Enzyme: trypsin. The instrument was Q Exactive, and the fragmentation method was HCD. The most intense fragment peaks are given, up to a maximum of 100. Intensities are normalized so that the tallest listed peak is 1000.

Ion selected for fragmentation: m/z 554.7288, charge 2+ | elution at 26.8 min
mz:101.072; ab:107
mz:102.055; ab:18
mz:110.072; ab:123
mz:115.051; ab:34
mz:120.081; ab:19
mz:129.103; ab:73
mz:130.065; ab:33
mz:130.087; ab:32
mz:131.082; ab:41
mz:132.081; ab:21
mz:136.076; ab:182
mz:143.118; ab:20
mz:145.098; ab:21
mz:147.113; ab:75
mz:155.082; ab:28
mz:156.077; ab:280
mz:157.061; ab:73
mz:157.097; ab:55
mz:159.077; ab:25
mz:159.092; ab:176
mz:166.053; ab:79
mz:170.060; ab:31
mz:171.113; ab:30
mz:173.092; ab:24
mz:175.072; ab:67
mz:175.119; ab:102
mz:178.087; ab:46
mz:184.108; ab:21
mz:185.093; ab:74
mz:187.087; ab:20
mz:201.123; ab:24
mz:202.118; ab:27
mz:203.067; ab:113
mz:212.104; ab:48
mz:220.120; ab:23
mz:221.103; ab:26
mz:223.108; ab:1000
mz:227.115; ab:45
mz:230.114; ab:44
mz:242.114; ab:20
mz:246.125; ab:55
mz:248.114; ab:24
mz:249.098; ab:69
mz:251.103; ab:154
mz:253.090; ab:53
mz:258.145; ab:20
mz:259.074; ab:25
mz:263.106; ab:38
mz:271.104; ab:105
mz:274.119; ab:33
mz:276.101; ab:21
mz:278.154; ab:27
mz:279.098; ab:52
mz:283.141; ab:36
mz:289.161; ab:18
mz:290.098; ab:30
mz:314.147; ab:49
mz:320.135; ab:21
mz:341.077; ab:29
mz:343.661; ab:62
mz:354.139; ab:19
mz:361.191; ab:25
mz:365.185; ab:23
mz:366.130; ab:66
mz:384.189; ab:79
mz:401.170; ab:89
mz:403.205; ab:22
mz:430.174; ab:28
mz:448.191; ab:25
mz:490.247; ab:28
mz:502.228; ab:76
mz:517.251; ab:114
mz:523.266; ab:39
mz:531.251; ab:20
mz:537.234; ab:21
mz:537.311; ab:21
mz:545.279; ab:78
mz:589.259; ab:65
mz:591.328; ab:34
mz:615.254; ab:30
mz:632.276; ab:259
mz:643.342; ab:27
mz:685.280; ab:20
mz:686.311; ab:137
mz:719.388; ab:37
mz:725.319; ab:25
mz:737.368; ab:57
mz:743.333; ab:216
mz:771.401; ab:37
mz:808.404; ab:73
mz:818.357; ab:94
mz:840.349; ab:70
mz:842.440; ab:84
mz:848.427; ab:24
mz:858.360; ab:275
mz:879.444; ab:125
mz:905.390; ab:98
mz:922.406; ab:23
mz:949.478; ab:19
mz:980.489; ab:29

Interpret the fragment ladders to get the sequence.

The 2+ precursor ion, m/z 554.7288, has neutral mass 1107.443 Da.

y-ion ladder, read starting at the C-terminus, from H2O plus a proton (19.018):
y1 156.077: +137.059 = H
y2 227.115: +71.038 = A
y3 314.147: +87.032 = S
y5 502.228: +188.081 = tentatively G + M, or S + T, order unknown
y6 589.259: +87.031 = S
y7 686.311: +97.052 = P
y8 743.333: +57.022 = G
y9 858.360: +115.027 = D
Difference between MH+ and the last y ion: 250.09 = tentatively S + Y, order unknown

b-ion ladder, read starting at the N-terminus, from a single proton (1.007):
b2 251.103: +250.096 = tentatively S + Y, order unknown
b3 366.130: +115.027 = D

Result: [250.096]DGPS[188.081]SAH, incomplete where a mass is shown.

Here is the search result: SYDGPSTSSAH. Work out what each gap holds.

250.096 Da is SY, whose residues add up to 250.095.
188.081 Da is TS, whose residues add up to 188.080.
Whole peptide: calculated 1107.447 Da, measured 1107.443.

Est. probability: 99%
Fragment matches:
a2	223.108
y1	156.077
y9	858.360
y8	743.333
Imm-Y	136.076
b2	251.103
y7	686.311
Imm-H	110.072
y5	502.228
int(PS)	185.093
int(SS-H2O)	157.061
y9-H2O	840.349
int(SS)	175.072
b3	366.130
y6	589.259
y7^2+	343.661
int(PS-CO)	157.097
int(YD)	279.098
y3	314.147
y2	227.115
int(SA-CO)	131.082
int(GP)	155.082
int(SA)	159.077
y8-H2O	725.319
int(GPS)	242.114